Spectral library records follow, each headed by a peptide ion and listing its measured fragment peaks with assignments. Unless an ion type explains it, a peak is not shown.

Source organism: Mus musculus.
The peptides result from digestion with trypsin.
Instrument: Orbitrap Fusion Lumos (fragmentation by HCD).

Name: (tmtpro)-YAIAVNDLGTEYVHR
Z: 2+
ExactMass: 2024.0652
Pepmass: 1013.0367
mz: [974.5064,539.3149,468.2779,652.3976,175.1189,723.4352,1373.6770,440.2828,574.3088,1051.5707,1302.6473,1557.8114,1486.7681,305.2141,1203.5662,822.5047,861.4279,1186.5586,624.4042,295.1506,1004.5324,1850.9376,1089.5277,312.1790,1164.6638,110.0713,158.0925]
intensity: [100,88,57,56,55,44,43,36,33,32,31,29,26,25,25,18,18,17,15,15,13,13,12,12,11,10,8]
annotation: ["y8","b2","b1","b3","y1","b4","y12","a1","y4","b7","y11","y14","y13","whole tag","y10","b5","y7","y10-NH3","a3","y2-NH3","precursor-NH3++","b14","y9","y2","b8","immonium H","y1-NH3"]
ID confidence: 99%

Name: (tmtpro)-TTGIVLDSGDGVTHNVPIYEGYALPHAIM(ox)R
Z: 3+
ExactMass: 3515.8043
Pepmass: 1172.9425
mz: [1582.8385,886.4612,776.4849,677.4169,1004.5942,110.0713,676.3878,935.9935,1419.7640,1080.5938,889.5665,353.1574,1263.6796,820.4338,740.3865,564.3307,406.2626,1372.7025,1320.6963,1646.8375,252.1089,829.4407,1520.8085,239.1135,1209.6376,877.4534,1091.6304,1502.8005,860.5103,351.1769,649.4198,507.3081,452.2261,211.1434,1391.7740,1144.5975,211.1190,789.4703,235.1187,442.2769]
intensity: [100,90,56,56,49,44,44,43,27,27,26,26,26,24,23,22,22,21,20,20,19,19,19,16,14,14,14,12,12,12,12,12,11,10,9,8,7,7,7,6]
annotation: ["y14-CH4SO","b15++","b5","b4","b7","immonium H","y6-CH4SO","b16++","b12","y10-CH4SO","b6","int(THN)","b10","b14-H2O++","y6","b3","b1","y12-CH4SO","b11","y14","int(HN)","b14++","b13","int(TH)","y11-CH4SO","b15-H2O++","b8","b13-H2O","y8-CH4SO","int(HNV)","a4","b2","int(VTHN)","int(PI)","a12","y10","int(TH-CO)","y7-CH4SO","int(PH)","y4-CH4SO"]
ID confidence: 99%

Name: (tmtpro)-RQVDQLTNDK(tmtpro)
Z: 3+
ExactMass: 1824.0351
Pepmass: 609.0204
mz: [402.2392,451.3210,803.4721,687.8704,466.2688,680.3922,781.4398,566.3484,522.8110,603.3471,1022.5835,305.2151,931.5304,1374.7344,786.4451,914.5034,572.3495,573.3340,1016.6210,1005.5576,1044.6196,671.4178,630.3611,894.5245,1259.7045,564.3298,461.3161,603.0173,1145.6671,663.3628,295.1949]
intensity: [100,37,37,30,29,25,25,16,16,15,14,13,12,12,11,11,11,10,10,9,8,7,6,6,6,5,5,5,5,4,4]
annotation: ["b4++","y1","b4","b9++","b5++","y3","y4","y2","b6++","precursor-NH3+++","y6","whole tag","b5","b9","b4-NH3","b5-NH3","b2-NH3","b7++","a6","y6-NH3","b6","b3-NH3","b8++","y5","b8","b7-H2O++","b1","precursor-H2O+++","b7","y3-NH3","b2++"]
ID confidence: 99%

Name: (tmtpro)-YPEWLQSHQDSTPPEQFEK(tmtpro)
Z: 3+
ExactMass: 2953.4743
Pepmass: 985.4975
mz: [451.3199,468.2778,1178.6389,305.2150,694.3760,795.3971,440.2824,110.0714,880.4583,1081.5887,794.8887,557.2726,580.3637,1208.6316]
intensity: [100,98,93,80,48,45,44,41,34,34,28,24,24,22]
annotation: ["y1","b1","y7","whole tag","b3","b10++ isotope","a1","immonium H","b4","y6","b10++","int(EWLQ)","y2","b7"]
ID confidence: 99%